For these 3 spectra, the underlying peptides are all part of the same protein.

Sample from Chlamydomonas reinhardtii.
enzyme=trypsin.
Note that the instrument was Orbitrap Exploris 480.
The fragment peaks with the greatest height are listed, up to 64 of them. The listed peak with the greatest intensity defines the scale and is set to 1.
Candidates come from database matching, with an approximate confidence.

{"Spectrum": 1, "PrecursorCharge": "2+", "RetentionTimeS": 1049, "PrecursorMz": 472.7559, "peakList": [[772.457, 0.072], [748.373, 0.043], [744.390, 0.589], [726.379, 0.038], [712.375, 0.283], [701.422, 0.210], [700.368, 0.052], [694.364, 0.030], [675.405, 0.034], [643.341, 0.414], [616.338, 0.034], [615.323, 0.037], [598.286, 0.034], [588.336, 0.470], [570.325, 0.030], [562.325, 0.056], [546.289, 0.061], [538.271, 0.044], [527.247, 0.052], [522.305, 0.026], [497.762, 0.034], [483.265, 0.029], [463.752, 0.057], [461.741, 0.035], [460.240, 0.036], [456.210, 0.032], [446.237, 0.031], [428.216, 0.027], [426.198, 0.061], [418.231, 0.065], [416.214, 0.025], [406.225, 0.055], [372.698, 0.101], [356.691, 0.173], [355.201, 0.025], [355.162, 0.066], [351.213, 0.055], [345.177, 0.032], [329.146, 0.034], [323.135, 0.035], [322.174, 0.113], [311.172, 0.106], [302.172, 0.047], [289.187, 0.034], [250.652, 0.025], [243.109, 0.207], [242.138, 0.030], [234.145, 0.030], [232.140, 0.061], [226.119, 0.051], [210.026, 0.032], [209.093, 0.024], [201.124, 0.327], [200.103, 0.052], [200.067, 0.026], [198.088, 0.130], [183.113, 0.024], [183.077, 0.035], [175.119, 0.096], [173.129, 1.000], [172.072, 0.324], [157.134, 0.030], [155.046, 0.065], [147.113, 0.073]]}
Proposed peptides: {"TVTPQEAAK": "secure, 99%"}
Explained peaks: y1 at 147.11, a2 at 173.13, b2-H2O at 183.11, b2 at 201.12, internal-PQ at 226.12, y3 at 289.19, b3 at 302.17, y6++ at 322.17, internal-QEA at 329.15, internal-PQE at 355.16, y7++ at 372.70, y4 at 418.23, internal-PQEA at 426.20, internal-TPQE at 456.21, p-H2O++ at 463.75, y5 at 546.29, y6 at 643.34, y7-H2O at 726.38, y7 at 744.39

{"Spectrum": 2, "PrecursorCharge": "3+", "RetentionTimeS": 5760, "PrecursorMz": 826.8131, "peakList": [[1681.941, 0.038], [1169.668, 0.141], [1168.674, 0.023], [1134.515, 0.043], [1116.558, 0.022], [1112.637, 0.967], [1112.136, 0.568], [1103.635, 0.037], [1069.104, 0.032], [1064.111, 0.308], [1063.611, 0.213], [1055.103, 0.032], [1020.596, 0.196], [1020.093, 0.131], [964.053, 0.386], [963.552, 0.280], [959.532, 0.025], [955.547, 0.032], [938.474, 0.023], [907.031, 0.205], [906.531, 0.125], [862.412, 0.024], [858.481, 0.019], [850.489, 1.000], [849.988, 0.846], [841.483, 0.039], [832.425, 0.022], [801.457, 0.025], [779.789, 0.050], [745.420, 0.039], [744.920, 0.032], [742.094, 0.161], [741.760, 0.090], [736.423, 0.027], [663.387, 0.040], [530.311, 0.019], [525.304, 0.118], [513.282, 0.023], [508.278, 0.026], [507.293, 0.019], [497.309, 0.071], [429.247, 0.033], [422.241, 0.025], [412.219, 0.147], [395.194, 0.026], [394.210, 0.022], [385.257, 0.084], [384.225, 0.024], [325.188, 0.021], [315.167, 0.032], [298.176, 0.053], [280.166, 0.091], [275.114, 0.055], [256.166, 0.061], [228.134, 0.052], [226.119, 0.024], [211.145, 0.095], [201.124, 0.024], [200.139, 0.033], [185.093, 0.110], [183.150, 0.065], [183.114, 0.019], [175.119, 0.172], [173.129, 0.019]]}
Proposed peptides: {"AALPSLNLPLYRPITGSGLAANIR": "secure, 99%"}
Explained peaks: y1 at 175.12, b3 at 256.17, internal-LPS-H2O at 280.17, internal-LPS at 298.18, internal-SLN at 315.17, internal-NLP at 325.19, internal-PSLN at 412.22, b5-H2O at 422.24, internal-PSLNL at 525.30, internal-PLYR at 530.31, y13++ at 663.39, y21+++ at 741.76, y21+++ iso1 at 742.09, y14++ at 744.92, y14++ iso1 at 745.42, y8 at 801.46, y16-NH3++ at 841.48, y16++ at 849.99, y16++ iso1 at 850.49, y9 at 858.48, y17++ at 906.53, y17++ iso1 at 907.03, y10 at 959.53, y18++ at 963.55, y18++ iso1 at 964.05, y19++ at 1020.09, y19++ iso1 at 1020.60, y20-NH3++ at 1055.10, y20++ at 1063.61, y20++ iso1 at 1064.11, y21++ at 1112.14, y21++ iso1 at 1112.64, y22++ at 1168.67, y12 at 1169.67, y16-NH3 at 1681.94

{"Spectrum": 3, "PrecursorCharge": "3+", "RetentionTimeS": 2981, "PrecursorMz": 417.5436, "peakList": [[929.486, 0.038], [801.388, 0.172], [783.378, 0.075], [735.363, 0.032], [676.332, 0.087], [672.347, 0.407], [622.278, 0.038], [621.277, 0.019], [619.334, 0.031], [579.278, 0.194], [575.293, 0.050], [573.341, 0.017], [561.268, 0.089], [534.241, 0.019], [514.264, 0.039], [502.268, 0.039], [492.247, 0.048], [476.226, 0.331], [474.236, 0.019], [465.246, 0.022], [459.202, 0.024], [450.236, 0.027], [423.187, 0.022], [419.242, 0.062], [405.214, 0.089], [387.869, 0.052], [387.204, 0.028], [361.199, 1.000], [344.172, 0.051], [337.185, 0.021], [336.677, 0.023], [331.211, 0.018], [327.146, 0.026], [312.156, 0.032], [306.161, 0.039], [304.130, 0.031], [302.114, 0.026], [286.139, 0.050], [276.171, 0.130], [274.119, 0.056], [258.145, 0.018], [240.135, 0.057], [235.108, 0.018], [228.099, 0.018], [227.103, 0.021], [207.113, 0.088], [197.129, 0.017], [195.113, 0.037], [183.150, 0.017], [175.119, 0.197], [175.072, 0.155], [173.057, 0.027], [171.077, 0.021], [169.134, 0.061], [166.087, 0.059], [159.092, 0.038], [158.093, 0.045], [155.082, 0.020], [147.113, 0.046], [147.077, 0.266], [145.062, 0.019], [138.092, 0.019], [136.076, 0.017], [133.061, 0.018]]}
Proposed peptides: {"SSFKEPVDWR": "secure, 99%"}
Explained peaks: a2 at 147.08, y1-NH3 at 158.09, Imm-W at 159.09, internal-PV-CO at 169.13, b2 at 175.07, y1 at 175.12, internal-PV at 197.13, internal-SF-CO at 207.11, internal-EP at 227.10, internal-SF at 235.11, internal-KE-H2O at 240.14, internal-KE at 258.15, internal-DW-CO at 274.12, internal-FK at 276.17, internal-DW at 302.11, b3-H2O at 304.13, internal-PVD at 312.16, y5++ at 336.68, y2-NH3 at 344.17, y2 at 361.20, internal-FKE-H2O at 387.20, internal-FKE at 405.21, b4 at 450.24, y3-NH3 at 459.20, y7++ at 465.25, y3 at 476.23, internal-SFKE at 492.25, internal-FKEP at 502.27, b5-H2O at 561.27, y4 at 575.29, b5 at 579.28, y5 at 672.35, b6 at 676.33, y6-H2O at 783.38, y6 at 801.39, y7 at 929.49

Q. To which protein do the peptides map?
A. Rhodanese domain-containing protein (CHLRE_01g003550v5, A0A2K3E4W2).

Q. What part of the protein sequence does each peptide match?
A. SSFKEPVDWR (578-587), TVTPQEAAK (601-609), AALPSLNLPLYRPITGSGLAANIR (630-653).

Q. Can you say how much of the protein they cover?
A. Sequence coverage is 5% (43 of 842 residues).